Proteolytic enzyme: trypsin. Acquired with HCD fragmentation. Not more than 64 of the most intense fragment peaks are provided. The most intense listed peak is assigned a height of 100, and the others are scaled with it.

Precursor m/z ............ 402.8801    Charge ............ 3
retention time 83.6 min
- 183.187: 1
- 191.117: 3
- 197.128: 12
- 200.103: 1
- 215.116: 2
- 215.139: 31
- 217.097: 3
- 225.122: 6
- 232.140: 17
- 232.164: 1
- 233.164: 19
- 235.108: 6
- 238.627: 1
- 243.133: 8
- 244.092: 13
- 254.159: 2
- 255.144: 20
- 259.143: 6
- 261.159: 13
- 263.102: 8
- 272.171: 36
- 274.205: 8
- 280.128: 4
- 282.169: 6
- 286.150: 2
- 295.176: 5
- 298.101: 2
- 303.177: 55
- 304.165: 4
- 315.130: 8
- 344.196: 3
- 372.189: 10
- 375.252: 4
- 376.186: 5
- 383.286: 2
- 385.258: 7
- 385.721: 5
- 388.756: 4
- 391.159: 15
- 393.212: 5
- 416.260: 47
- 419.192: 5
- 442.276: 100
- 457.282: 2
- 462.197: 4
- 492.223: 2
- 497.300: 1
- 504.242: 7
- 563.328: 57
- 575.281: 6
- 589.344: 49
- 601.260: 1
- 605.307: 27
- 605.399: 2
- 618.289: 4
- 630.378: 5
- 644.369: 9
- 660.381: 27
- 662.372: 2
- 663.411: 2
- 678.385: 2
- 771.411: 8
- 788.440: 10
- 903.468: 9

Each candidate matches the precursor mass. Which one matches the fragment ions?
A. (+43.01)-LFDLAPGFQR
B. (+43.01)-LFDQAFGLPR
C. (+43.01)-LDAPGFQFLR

B: (+43.01)-LFDQAFGLPR.

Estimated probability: 99%
Annotation:
- 442.276: y4
- 589.344: y5
- 272.171: y2
- 660.381: y6
- 255.144: y2-NH3
- 391.159: internal FDQ
- 788.440: y7
- 903.468: y8
- 771.411: y7-NH3
- 315.130: internal DQA
- 385.258: y3
- 295.176: y5++
- 419.192: b3
- 304.165: b2
- 462.197: internal FDQA
- 618.289: b5
- 254.159: y2-H2O
- 601.260: b5-NH3